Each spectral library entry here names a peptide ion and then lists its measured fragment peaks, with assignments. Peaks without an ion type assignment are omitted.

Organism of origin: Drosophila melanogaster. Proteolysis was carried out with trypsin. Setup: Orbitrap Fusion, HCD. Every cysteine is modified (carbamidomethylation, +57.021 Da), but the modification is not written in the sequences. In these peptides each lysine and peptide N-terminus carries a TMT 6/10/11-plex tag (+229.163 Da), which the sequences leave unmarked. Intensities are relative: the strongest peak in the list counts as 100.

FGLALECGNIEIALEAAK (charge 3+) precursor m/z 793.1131
120.081	67	F immonium
230.170	100	whole tag
332.102	24	internal CGN
376.276	84	y1
447.312	46	y2
518.349	63	y3
618.382	48	b4
647.392	45	y4
731.466	56	b5
760.478	26	y5
831.508	31	y6
860.508	50	b6
1191.605	50	b9
Confidence in the match: 99%